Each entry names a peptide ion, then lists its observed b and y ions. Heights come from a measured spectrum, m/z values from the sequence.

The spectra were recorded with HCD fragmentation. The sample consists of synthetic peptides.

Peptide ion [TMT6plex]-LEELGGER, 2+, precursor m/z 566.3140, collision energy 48
175.119 | 1000 "y1+"
304.162 | 50 "y2+"
343.254 | 340 "b1+"
361.183 | 60 "y3+"
418.204 | 120 "y4+"
472.297 | 440 "b2+"
531.289 | 230 "y5+"
601.339 | 490 "b3+"
660.331 | 90 "y6+"
714.424 | 60 "b4+"
771.445 | 70 "b5+"
789.374 | 60 "y7+"
828.466 | 50 "b6+"

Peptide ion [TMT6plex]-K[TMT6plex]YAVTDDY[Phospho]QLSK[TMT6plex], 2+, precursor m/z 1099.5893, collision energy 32
376.276 | 1000 "y1+"
463.308 | 520 "y2+"
576.392 | 320 "y3+"
587.428 | 830 "b1+"
750.491 | 280 "b2+"
821.529 | 350 "b3+"
920.597 | 600 "b4+"
947.480 | 930 "y5+"
1062.507 | 600 "y6+"
1136.672 | 740 "b6+"
1177.534 | 340 "y7+"
1251.698 | 590 "b7+"
1278.582 | 540 "y8+"
1448.687 | 190 "y10+"
1611.750 | 290 "y11+"

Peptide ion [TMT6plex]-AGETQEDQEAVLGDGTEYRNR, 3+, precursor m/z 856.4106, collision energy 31
175.119 | 40 "y1+"
301.207 | 20 "b1+"
304.667 | 90 "y4++"
419.712 | 10 "y6++"
448.223 | 1000 "y7++"
487.271 | 30 "b3+"
505.736 | 50 "y8++"
534.247 | 20 "y9++"
588.319 | 20 "b4+"
590.789 | 20 "y10++"
640.323 | 10 "y11++"
675.842 | 60 "y12++"
716.378 | 50 "b5+"
804.392 | 130 "y14++"
845.420 | 60 "b6+"
861.906 | 20 "y15++"
895.438 | 60 "y7+"
960.447 | 150 "b7+"
1010.465 | 10 "y8+"
1040.980 | 20 "y18++"
1067.486 | 30 "y9+"
1088.506 | 20 "b8+"
1134.012 | 30 "y20++"
1180.571 | 20 "y10+"
1197.056 | 40 "b20++"
1217.548 | 40 "b9+"
1288.585 | 50 "b10+"
1387.654 | 30 "b11+"
1500.738 | 20 "b12+"
1557.759 | 10 "b13+"
1672.786 | 140 "b14+"

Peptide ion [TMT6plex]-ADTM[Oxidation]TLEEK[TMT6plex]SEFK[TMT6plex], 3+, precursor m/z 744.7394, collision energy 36
301.207 | 325 "b1+"
376.276 | 375 "y1+"
416.234 | 1000 "b2+"
517.282 | 200 "b3+"
523.344 | 488 "y2+"
548.842 | 600 "y5++"
613.363 | 500 "y6++"
652.387 | 200 "y3+"
664.317 | 38 "b4+"
677.885 | 175 "y7++"
734.427 | 625 "y8++"
739.419 | 663 "y4+"
747.400 | 125 "b9++"
765.365 | 75 "b5+"
784.950 | 225 "y9++"
878.449 | 50 "b6+"
908.992 | 100 "y11++"
928.971 | 75 "b12++"
966.505 | 62 "y12++"
1096.677 | 100 "y5+"
1136.534 | 50 "b8+"
1225.719 | 100 "y6+"
1354.762 | 100 "y7+"
1467.846 | 50 "y8+"
1856.935 | 137 "b12+"

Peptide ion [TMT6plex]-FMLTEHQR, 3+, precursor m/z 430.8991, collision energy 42
175.119 | 280 "y1+"
220.622 | 130 "y3++"
303.178 | 230 "y2+"
377.239 | 1000 "b1+"
440.236 | 250 "y3+"
508.279 | 520 "b2+"
569.279 | 90 "y4+"
621.363 | 90 "b3+"
670.327 | 80 "y5+"
722.411 | 20 "b4+"
783.411 | 10 "y6+"

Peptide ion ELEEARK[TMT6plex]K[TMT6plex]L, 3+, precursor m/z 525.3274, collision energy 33
132.102 | 226 "y1+"
243.134 | 452 "b2+"
423.812 | 709 "y3++"
489.360 | 387 "y2+"
537.382 | 226 "y5++"
666.424 | 1000 "y7++"

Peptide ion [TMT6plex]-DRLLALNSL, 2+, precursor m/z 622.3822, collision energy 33
132.102 | 80 "y1+"
219.134 | 380 "y2+"
333.177 | 120 "y3+"
345.197 | 170 "b1+"
364.237 | 120 "b4++"
399.755 | 220 "b5++"
446.261 | 30 "y4+"
456.297 | 340 "b6++"
501.298 | 60 "b2+"
513.319 | 1000 "b7++"
517.298 | 30 "y5+"
556.835 | 940 "b8++"
614.382 | 700 "b3+"
727.466 | 80 "b4+"
798.503 | 130 "b5+"
899.567 | 110 "y8+"
911.588 | 160 "b6+"
1025.630 | 150 "b7+"
1112.662 | 30 "b8+"

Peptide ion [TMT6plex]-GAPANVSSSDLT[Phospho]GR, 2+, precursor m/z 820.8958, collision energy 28
175.119 | 170 "y1+"
232.140 | 1000 "y2+"
287.192 | 140 "b1+"
358.229 | 780 "b2+"
413.154 | 30 "y3+"
526.238 | 120 "y4+"
526.319 | 60 "b4+"
640.362 | 120 "b5+"
815.329 | 30 "y7+"
826.462 | 100 "b7+"
902.362 | 50 "y8+"
913.494 | 40 "b8+"
1000.526 | 70 "b9+"
1115.553 | 630 "b10+"
1228.637 | 120 "b11+"
1283.563 | 120 "y12+"

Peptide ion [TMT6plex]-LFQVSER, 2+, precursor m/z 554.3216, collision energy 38
175.119 | 1000 "y1+"
304.162 | 60 "y2+"
343.254 | 420 "b1+"
391.194 | 80 "y3+"
490.262 | 60 "y4+"
490.323 | 300 "b2+"
618.381 | 660 "b3+"
717.450 | 300 "b4+"
765.389 | 370 "y6+"
804.482 | 170 "b5+"
933.524 | 160 "b6+"

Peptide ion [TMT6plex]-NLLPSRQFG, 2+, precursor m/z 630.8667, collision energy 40
223.108 | 100 "y2+"
344.213 | 710 "b1+"
351.166 | 40 "y3+"
402.722 | 10 "y7++"
455.787 | 230 "b6++"
457.297 | 960 "b2+"
507.267 | 40 "y4+"
519.817 | 40 "b7++"
570.381 | 1000 "b3+"
593.351 | 20 "b8++"
594.299 | 30 "y5+"
667.434 | 20 "b4+"
691.352 | 380 "y6+"
754.466 | 70 "b5+"
804.436 | 130 "y7+"
910.567 | 10 "b6+"
917.520 | 100 "y8+"

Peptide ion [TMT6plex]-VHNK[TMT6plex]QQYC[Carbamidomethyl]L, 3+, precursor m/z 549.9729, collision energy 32
132.102 | 67 "y1+"
233.652 | 67 "b2++"
290.674 | 100 "b3++"
292.133 | 533 "y2+"
329.239 | 100 "b1+"
455.196 | 100 "y3+"
466.298 | 133 "b2+"
469.303 | 500 "b4++"
533.332 | 650 "b5++"
580.340 | 17 "b3+"
597.361 | 1000 "b6++"
660.340 | 17 "y8++"
678.893 | 533 "b7++"
758.908 | 67 "b8++"

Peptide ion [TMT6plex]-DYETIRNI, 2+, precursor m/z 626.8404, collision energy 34
132.102 | 50 "y1+"
246.145 | 150 "y2+"
345.197 | 760 "b1+"
402.246 | 90 "y3+"
504.272 | 1000 "b6++"
508.260 | 160 "b2+"
515.330 | 70 "y4+"
561.293 | 410 "b7++"
616.378 | 330 "y5+"
637.303 | 610 "b3+"
738.351 | 800 "b4+"
745.420 | 100 "y6+"
851.435 | 310 "b5+"
908.484 | 530 "y7+"